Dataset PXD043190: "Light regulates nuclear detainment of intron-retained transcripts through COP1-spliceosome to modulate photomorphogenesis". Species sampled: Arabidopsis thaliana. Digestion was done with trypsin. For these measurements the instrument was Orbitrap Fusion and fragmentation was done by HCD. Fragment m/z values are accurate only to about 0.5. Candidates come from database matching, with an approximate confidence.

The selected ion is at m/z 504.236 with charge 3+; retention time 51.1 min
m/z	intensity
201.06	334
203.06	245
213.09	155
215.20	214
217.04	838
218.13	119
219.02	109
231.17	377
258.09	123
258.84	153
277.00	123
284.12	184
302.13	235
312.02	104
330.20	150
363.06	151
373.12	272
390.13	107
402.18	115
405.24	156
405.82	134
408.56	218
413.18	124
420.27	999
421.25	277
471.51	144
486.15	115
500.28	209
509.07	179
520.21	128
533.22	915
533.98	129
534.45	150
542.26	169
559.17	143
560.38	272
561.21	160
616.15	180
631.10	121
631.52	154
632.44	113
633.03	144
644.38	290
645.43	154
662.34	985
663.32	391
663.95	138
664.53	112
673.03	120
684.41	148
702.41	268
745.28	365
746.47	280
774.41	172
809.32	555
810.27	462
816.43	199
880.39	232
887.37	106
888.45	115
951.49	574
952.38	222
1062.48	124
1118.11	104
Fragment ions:
* 363.06 = y3 +SEK
* 420.27 = y4 +G
* 533.22 = y5 +L
* 662.34 = y6 +E
* 809.32 = y7 +M[+15.9949]
* 405.24 = y7 2+
* 880.39 = y8 +A
* 951.49 = y9 +A
* 217.04 = b2 +TD
* 330.20 = b3 +I
* 560.38 = b5 +TE
* 702.41 = b7 +AA
* 402.18 = y4-H2O
* 644.38 = y6-H2O
* 413.18 = b4-H2O
* 542.26 = b5-H2O
* 302.13 = a3
* 421.25 = y4 iso1
* 645.43 = y6-H2O iso1
* 663.32 = y6 iso1
* 952.38 = y9 iso1
Sequence: TDITEAAM[+15.9949]ELGSEK
Certainty: 99%
Mods: oxidation on M8; Backbone bonds with an ion: 9 of 13; Measured neutral mass: 1509.686 Da; Order taken from the database: T1-D2, T4-E5, S12-K14